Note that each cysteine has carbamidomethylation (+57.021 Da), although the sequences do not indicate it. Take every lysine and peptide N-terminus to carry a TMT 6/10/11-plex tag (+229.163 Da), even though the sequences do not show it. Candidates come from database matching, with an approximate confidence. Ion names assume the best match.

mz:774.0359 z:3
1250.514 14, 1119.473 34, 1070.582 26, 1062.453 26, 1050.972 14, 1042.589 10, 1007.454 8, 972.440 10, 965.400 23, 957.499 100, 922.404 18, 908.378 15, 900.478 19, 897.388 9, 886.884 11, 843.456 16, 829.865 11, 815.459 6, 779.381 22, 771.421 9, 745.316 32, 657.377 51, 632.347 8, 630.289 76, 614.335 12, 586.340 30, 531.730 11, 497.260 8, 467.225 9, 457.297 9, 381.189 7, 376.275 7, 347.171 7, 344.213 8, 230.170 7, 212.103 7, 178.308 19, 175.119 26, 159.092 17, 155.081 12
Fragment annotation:
175.119	y1 +R
467.225	y3 +YE
630.289	y4 +Y
745.316	y5 +N[Deamidated]
908.378	y6 +Y
965.400	y7 +G
1062.453	y8 +P
531.730	y8^2
1119.473	y9 +G
1250.514	y10 +M
344.213	b1 +N
457.297	b2 +L
586.340	b3 +E
657.377	b4 +A
843.456	b5 +W
900.478	b6 +G
957.499	b7 +G
1070.582	b8 +L
815.459	a5
1042.589	a8
155.081	int GP
212.103	int GPG
159.092	Imm-W
230.170	cleaved tag
Top candidate: NLEAWGGLMGPGYN[Deamidated]YYER
How sure: 99%
Elemental formula: C103[13C]4H151N24[15N]O31S
Calculated mass: 2319.0833 Da
Mass error: +1.1 ppm
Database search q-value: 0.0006
Observed mass: 2319.086 Da
Order not fixed by the main ion series: Y16-E17

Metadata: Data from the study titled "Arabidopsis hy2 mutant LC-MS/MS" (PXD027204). Derived from Arabidopsis thaliana. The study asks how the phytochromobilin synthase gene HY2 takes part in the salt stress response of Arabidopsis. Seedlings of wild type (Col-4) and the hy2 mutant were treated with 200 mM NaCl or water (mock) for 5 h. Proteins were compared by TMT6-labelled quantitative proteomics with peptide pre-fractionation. Proteins were cut into peptides with trypsin. Note that the data were acquired on Orbitrap Fusion Lumos with HCD fragmentation.